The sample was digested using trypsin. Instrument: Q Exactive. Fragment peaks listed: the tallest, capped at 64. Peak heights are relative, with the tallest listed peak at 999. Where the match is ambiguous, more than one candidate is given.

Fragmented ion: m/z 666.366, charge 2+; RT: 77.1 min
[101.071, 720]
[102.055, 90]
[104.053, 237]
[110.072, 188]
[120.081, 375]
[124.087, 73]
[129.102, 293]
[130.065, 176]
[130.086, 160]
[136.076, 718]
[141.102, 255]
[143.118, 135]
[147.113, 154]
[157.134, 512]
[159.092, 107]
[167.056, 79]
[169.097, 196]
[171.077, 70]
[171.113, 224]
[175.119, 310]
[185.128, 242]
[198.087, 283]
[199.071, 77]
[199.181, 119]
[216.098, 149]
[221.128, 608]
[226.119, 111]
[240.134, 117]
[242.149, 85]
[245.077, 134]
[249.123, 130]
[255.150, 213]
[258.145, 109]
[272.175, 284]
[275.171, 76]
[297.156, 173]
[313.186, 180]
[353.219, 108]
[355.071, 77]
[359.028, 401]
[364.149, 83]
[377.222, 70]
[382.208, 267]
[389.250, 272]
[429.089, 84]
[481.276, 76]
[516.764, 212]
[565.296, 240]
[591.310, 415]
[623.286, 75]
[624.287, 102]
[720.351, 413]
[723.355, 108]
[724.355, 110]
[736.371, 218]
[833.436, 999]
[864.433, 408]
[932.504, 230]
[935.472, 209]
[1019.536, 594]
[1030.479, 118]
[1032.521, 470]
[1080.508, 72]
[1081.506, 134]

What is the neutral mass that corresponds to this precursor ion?
1330.717 Da, which is the difference m/z − 1.00728 multiplied by 2.

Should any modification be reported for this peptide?
The answer is no.

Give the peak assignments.
175.119 → y1
389.250 → y3
591.310 → y5
720.351 → y6
833.436 → y7
932.504 → y8
1019.536 → y9
185.128 → b2
313.186 → b3
565.296 → y10-H2O²⁺
382.208 → b4-H2O
481.276 → b5-H2O
157.134 → a2
101.071 → imm. Q
102.055 → imm. E

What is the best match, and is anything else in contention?
ALQSVLESDTLR
How sure: high

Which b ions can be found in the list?
b2 and b3.

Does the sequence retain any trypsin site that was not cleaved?
No.

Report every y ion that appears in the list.
y1, y3, y5, y6, y7, y8 and y9.